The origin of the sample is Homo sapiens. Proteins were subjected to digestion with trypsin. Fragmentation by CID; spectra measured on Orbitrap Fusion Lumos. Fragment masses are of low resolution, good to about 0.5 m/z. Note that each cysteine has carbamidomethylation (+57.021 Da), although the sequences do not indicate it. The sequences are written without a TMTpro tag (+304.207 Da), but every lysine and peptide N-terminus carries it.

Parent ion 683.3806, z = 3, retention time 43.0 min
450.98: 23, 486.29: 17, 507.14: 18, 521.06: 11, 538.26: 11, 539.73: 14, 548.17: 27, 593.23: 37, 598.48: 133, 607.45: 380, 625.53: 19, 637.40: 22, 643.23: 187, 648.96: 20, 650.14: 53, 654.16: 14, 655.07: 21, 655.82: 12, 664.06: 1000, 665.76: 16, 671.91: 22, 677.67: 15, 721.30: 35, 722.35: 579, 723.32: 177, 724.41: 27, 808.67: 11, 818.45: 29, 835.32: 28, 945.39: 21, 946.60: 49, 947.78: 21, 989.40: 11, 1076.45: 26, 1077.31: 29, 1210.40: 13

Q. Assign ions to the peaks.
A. 664.06: b10 2+, 722.35: y4, 607.45: b9 2+, 723.32: y4 iso1, 598.48: b9-H2O 2+, 818.45: y5-NH3, 835.32: y5, 1076.45: b8, 989.40: b7

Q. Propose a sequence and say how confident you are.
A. DSPINSASHIPSSK 99%

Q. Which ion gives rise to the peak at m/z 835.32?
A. It is y5 at m/z 835.32: the last 5 residues (IPSSK), charge 1+.